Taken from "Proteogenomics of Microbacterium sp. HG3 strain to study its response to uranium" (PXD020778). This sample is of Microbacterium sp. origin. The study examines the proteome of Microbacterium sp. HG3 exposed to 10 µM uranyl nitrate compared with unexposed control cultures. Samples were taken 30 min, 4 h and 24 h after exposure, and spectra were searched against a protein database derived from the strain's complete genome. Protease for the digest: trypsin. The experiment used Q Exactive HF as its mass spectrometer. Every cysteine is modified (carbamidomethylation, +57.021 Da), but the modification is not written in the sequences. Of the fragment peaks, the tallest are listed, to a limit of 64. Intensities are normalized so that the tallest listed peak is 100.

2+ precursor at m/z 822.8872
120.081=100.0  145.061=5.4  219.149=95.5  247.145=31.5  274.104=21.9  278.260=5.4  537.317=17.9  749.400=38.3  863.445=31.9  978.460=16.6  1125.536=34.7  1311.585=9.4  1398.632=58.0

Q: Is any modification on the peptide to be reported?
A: No, nothing to report.

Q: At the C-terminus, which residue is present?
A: Lysine, i.e. K.

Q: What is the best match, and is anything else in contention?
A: FVSGEFDNPDSFRK (very strong)

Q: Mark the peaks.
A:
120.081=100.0[immonium F]  145.061=5.4[int(SG)]  219.149=95.5[a2]  247.145=31.5[b2]  274.104=21.9[int(SGE)]  278.260=5.4[?]  537.317=17.9[y4]  749.400=38.3[y6]  863.445=31.9[y7]  978.460=16.6[y8]  1125.536=34.7[y9]  1311.585=9.4[y11]  1398.632=58.0[y12]

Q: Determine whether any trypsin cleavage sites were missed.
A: Total missed: 1 (after R13).

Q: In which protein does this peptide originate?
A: Glucose-6-phosphate dehydrogenase (zwf, A0ACD4BAP3, Microbacterium maritypicum), residues 105 to 118.